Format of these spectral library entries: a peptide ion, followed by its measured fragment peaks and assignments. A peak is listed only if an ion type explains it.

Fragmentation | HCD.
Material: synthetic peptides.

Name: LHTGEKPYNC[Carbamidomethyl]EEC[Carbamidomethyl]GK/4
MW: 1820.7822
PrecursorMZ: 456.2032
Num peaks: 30
102.055 18 imm(E)
110.071 35 imm(H)
129.102 59 y1-H2O
130.086 13 y1-NH3
133.043 31 imm(C(cam))
136.076 16 imm(Y)
147.113 23 y1
186.123 9 y2-H2O
204.134 41 y2
223.155 15 a2
233.127 26 int(PY-CO)
239.115 12 int(HT)
251.150 100 b2
261.123 10 int(PY)
346.154 6 y3-H2O
347.142 7 y3-NH3
352.198 15 b3
364.165 52 y3
375.165 7 int(PYN)
463.738 20 b8++
475.195 65 y4-H2O
493.207 53 y4
510.263 6 a5
512.250 22 b9-NH3++
520.765 12 b9++
538.259 20 b5
592.259 11 b10-NH3++
600.777 7 b10++
604.236 18 y5-H2O
622.248 19 y5
Estimated confidence: 0.99